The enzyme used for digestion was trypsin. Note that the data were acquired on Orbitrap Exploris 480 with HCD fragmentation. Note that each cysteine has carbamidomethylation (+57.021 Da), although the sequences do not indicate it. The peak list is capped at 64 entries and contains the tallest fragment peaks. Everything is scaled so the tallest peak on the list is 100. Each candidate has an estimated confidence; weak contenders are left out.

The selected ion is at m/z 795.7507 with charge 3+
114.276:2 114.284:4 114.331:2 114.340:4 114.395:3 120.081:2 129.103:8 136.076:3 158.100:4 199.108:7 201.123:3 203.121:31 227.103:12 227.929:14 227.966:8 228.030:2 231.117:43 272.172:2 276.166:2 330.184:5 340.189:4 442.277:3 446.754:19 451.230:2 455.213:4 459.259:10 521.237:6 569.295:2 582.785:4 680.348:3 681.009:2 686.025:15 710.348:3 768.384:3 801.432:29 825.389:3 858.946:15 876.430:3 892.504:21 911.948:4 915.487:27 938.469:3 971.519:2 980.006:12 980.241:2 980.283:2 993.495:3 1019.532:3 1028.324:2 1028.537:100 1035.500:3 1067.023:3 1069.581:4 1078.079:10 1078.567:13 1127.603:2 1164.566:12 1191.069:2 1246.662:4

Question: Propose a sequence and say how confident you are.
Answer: MVVPELDGARAPQEPPQQGLPR, secure

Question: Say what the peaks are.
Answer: y2 at 272.172 | y4 at 442.277 | y8 at 892.504 | y8²⁺ at 446.754 | y11 at 1246.662 | y15²⁺ at 801.432 | y16²⁺ at 858.946 | y17²⁺ at 915.487 | y18²⁺ at 980.006 | y19²⁺ at 1028.537 | y19³⁺ at 686.025 | y20²⁺ at 1078.079 | y21²⁺ at 1127.603 | b2 at 231.117 | b3 at 330.184 | y19-H2O²⁺ at 1019.532 | a2 at 203.121 | internal-PE-CO at 199.108 | internal-PE at 227.103 | internal-PEL at 340.189 | internal-PPQQ at 451.230 | internal-PELD at 455.213